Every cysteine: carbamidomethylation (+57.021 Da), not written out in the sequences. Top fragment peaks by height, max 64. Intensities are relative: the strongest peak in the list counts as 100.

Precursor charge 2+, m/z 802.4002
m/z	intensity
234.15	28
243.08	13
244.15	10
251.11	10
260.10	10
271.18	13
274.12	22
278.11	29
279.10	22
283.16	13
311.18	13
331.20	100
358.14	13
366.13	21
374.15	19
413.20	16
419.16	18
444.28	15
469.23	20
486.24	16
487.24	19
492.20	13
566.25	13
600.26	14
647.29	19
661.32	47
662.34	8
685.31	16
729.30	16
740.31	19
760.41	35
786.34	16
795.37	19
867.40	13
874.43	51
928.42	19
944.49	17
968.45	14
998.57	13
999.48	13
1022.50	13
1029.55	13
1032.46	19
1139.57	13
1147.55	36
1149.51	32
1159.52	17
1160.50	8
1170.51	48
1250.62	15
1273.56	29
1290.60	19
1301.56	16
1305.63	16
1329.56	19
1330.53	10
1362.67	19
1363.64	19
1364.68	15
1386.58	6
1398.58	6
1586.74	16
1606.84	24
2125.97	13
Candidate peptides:
1. GALGGTCLNVGCIPSK (confident)
Formula: C66H114N20O22S2
Calculated monoisotopic mass: 1602.7858 Da
Precursor error: +0.0 ppm
Explained intensity: 28%
Backbone bonds with an ion: 9 of 15
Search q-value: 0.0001
Precursor neutral mass: 1602.786 Da
Order not shown by the fragments: G1-L3, G5-T6, C7-L8, G11-C12, S15-K16
Annotated peaks: 234.15 -> y2, 331.20 -> y3, 444.28 -> y4, 661.32 -> y6, 760.41 -> y7, 874.43 -> y8, 1147.55 -> y10, 1160.50 -> b12, 1305.63 -> y12, 1362.67 -> y13

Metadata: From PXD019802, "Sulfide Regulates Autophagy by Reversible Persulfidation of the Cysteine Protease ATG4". Source organism: Arabidopsis thaliana. Sample details: genotype: wild type; material: leaf; treatment: abscisic acid; time: 3 h; medium: soil; extract: persulfidated proteins (tag-switch, streptavidin enrichment). Proteins were subjected to digestion with trypsin. Measurements were performed with TripleTOF 5600 as the instrument.